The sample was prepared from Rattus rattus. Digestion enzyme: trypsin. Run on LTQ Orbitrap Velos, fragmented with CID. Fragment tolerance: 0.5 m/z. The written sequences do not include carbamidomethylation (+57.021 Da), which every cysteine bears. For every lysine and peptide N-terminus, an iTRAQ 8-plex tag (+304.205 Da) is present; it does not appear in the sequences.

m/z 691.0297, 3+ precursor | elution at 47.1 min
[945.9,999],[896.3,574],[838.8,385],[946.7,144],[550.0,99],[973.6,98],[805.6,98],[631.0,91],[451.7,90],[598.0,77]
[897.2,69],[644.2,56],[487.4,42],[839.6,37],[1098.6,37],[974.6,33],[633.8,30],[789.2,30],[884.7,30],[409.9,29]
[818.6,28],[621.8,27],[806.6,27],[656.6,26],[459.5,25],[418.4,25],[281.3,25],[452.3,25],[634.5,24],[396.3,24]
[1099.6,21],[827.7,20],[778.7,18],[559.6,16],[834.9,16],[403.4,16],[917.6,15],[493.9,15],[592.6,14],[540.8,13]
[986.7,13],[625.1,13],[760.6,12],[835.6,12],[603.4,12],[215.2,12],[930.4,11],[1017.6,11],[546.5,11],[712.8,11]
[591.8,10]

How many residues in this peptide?
A total of 16 residues.

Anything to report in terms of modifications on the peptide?
No modification to report.

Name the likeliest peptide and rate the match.
LGQSDPAPLQHQVDVY
ID confidence: high
Other candidates: n/a

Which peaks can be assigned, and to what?
945.9 (b15^2); 896.3 (b14^2); 838.8 (b13^2); 550.0 (y9^2); 973.6 (b7); 805.6 (b5); 451.7 (b6^2); 1098.6 (y9); 974.6 (b7 iso1); 633.8 (y11^2); 789.2 (b12^2); 884.7 (b6-H2O); 818.6 (y15-H2O^2); 806.6 (b5 iso1); 656.6 (b10^2); 418.4 (b1); 281.3 (y2); 396.3 (y3); 1099.6 (y9 iso1)

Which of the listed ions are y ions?
y2, y3, y9 and y11.